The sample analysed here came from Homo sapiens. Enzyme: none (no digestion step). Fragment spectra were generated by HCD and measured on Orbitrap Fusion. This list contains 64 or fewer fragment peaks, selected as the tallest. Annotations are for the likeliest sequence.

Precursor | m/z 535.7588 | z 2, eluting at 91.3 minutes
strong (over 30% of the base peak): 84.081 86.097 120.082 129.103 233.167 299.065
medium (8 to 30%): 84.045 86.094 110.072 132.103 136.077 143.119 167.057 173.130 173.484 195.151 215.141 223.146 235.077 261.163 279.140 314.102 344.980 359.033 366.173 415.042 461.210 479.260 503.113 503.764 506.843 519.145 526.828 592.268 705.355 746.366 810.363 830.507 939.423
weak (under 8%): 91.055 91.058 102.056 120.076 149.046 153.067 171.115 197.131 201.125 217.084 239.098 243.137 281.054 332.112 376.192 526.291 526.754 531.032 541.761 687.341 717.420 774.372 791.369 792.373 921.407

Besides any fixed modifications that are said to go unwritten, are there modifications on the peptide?
Yes, it has oxidation on M8.

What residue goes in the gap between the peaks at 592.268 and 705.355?
A difference of 113.087 is observed; it matches leucine or isoleucine (L/I), residue mass 113.084.

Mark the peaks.
84.045 → imm(E-H2O)
86.097 → imm(L/I)
102.056 → imm(E)
120.082 → imm(F)
132.103 → y(1)
173.130 → int LS-CO
201.125 → int LS
215.141 → y(2)-CH4SO
217.084 → int SE
233.167 → a(2)
235.077 → int SM[+15.9949]
243.137 → int EL
261.163 → b(2)
279.140 → y(2)
314.102 → int DSE-H2O
332.112 → int DSE
366.173 → y(3)
376.192 → b(3)
479.260 → y(4)
503.764 → precursor-CH4SO²⁺
526.754 → precursor-H2O²⁺
592.268 → b(5)
687.341 → b(6)-H2O
705.355 → b(6)
746.366 → y(7)-CH4SO
774.372 → b(7)-H2O
810.363 → y(7)
921.407 → b(8)-H2O
939.423 → b(8)

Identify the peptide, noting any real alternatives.
1) FLDSELSM[+15.9949]L - 0.99

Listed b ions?
b2, b3, b5, b6 and b8.